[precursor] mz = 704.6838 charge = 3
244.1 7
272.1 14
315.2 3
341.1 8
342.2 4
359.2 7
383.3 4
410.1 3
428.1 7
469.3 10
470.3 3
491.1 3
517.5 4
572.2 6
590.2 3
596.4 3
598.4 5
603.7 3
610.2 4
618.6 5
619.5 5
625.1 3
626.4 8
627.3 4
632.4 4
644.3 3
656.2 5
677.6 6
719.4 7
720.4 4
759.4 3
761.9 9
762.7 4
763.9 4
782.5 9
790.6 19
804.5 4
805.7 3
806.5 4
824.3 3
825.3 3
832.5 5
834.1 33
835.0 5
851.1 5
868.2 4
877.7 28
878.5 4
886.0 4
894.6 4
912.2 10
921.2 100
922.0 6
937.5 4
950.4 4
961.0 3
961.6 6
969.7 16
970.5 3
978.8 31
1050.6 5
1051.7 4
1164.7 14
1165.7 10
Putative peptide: [+57.0215]-VDSSSGLGDYLELHIHQGK
Reliability: 80%
Other candidates: VD[+57.0215]SSSGLGDYLELHIHQGK [5%]; none of these [15%]
Assignments (first sequence):
ion	m/z
a2	244.1
b2	272.1
y3-NH3	315.2
b3-H2O	341.1
b3	359.2
y4	469.3
y4 isotope	470.3
b6	590.2
y10^2	619.5
y6	719.4
y6 isotope	720.4
y13^2	761.9
y14^2	790.6
y7	832.5
y15^2	834.1
y16^2	877.7
y17-H2O^2	912.2
y17^2	921.2
y8	961.6
y18-H2O^2	969.7
y18^2	978.8

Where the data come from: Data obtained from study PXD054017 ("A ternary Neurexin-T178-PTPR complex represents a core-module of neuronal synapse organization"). Species in the dataset: Mus musculus and Rattus norvegicus. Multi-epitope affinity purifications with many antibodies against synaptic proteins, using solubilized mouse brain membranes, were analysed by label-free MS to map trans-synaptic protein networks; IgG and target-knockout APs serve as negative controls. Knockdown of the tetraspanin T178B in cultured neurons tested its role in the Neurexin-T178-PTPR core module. The sample: material: brain membrane fraction; treatment: affinity purification with anti-NRX1-3; method: Orbitrap Elite, CID top10. Proteins were subjected to digestion with trypsin. Fragments were measured at unit resolution, so match them within 0.5 m/z.